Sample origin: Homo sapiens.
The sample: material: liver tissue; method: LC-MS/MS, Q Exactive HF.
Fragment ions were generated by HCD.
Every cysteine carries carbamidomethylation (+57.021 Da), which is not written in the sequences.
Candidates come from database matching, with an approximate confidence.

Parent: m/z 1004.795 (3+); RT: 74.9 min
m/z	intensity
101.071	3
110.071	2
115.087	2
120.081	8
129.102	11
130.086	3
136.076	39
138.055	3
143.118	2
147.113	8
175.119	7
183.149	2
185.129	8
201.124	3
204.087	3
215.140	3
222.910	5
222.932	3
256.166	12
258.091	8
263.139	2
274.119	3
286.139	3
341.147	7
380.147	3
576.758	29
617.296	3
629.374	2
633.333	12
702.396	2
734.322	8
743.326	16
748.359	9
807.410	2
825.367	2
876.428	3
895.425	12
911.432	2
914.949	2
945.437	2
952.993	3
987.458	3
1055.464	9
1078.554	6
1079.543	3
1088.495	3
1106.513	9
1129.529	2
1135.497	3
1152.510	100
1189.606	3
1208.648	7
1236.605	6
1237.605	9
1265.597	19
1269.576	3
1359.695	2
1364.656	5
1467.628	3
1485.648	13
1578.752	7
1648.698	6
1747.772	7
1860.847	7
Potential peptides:
  ELGVHPDQETYTDYVIPCFDSVNSAR (prob. 0.90)
PTMs: only the fixed ones | Elemental formula: C131H194N34O46S | Calculated monoisotopic mass: 3011.3607 Da | Explained intensity: 73% | Protein: Leucine-rich PPR motif-containing protein, mitochondrial (LRPPRC, P42704) | Residues: 467-492 | Order not fixed by the main ion series: E1-P6, E9-T10, T12-D13, F19-A25
Peak labels:
101.071: immonium Q
110.071: immonium H
120.081: immonium F
136.076: immonium Y
175.119: y1
215.140: a2
258.091: internal-PC
263.139: internal-YV
341.147: internal-PDQ
380.147: internal-YTD
576.758: y10++
633.333: b6
734.322: b13-H2O++
743.326: b13++
748.359: b7
876.428: b8
895.425: y8
945.437: y16-NH3++
987.458: b9-H2O
1055.464: y9
1088.495: b10-H2O
1106.513: b10
1135.497: y10-NH3
1152.510: y10
1265.597: y11
1269.576: b11
1364.656: y12
1467.628: b13-H2O
1485.648: b13
1648.698: b14
1747.772: b15
1860.847: b16